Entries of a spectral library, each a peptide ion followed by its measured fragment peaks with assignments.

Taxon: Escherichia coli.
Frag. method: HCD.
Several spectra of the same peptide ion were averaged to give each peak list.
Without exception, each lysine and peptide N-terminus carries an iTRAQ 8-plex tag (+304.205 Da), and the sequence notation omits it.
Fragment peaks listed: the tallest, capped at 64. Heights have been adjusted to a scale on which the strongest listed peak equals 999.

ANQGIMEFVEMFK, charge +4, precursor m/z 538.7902
101.072=177 = Q immonium / 102.056=512 = E immonium / 103.055=178 / 104.054=928 = M immonium / 132.078=61
141.104=71 / 143.101=91 / 143.120=68 / 145.102=160 / 145.111=72
147.108=87 / 149.118=69 / 153.110=501 / 166.103=66 / 185.094=83
186.089=68 = internal QG / 188.076=72 / 201.185=453 / 203.185=100 / 205.192=107
207.082=69 / 215.122=101 / 219.152=225 = internal FV-CO / 219.195=427 / 221.196=82
223.202=108 / 229.120=135 = internal VE / 231.115=69 / 233.097=209 = internal ME-CO / 233.134=72
245.649=107 / 247.146=84 = internal FV / 249.125=85 = internal EF-CO / 251.122=114 / 254.163=75
261.092=653 = internal ME / 277.121=97 = internal EF / 299.065=71 / 299.698=123 = y2++ / 301.062=90
305.212=236 = whole tag / 309.680=159 / 329.676=90 / 338.191=402 / 376.192=82 = internal EFV
376.250=501 = b1 / 394.733=162 / 408.161=188 = internal MEF / 451.319=999 = y1 / 490.294=359 = b2
598.388=544 = y2 / 618.354=115 = b3 / 658.346=119 = b4-NH3 / 675.376=659 = b4 / 729.429=188 = y3
760.462=98 = a5 / 771.437=99 = b5-NH3 / 788.460=447 = b5 / 858.477=125 = y4 / 919.498=139 = b6
1031.513=68 = b7-NH3 / 1048.547=290 = b7 / 1050.539=79 / 1195.607=78 = b8
Certainty: very strong, 99%

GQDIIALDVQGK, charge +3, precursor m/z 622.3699
101.072=195 = Q immonium / 102.056=164 / 129.103=87 / 131.090=149 / 133.090=97
134.094=156 / 136.076=127 / 139.087=149 / 141.093=108 / 141.103=137
143.100=198 / 143.110=66 / 145.100=238 / 145.111=145 / 147.109=190
149.117=139 / 157.098=79 / 157.134=185 / 159.104=71 / 161.111=131
162.095=119 / 163.111=114 / 165.118=84 / 166.102=284 / 185.129=183
187.090=96 / 187.108=179 / 201.124=76 / 201.184=573 / 203.184=148
205.191=188 / 219.194=631 / 221.195=182 / 223.201=228 / 229.118=135
259.093=145 / 290.153=76 / 300.156=189 = internal ALD / 303.162=100 / 305.210=296 = whole tag
309.696=139 / 323.219=82 / 345.707=95 / 359.705=188 / 362.232=93 = b1
376.246=65 / 404.279=192 / 416.247=143 / 451.316=503 = y1 / 451.765=72
490.286=102 = b2 / 508.338=750 = y2 / 522.354=117 / 604.317=68 / 605.318=999 = b3
618.389=101 = y3-H2O / 619.373=244 = y3-NH3 / 636.397=238 = y3 / 718.402=867 = b4 / 735.465=104 = y4
831.488=397 = b5 / 850.492=120 = y5 / 902.522=287 = b6 / 1130.635=224 = b8
Certainty: very strong, 99%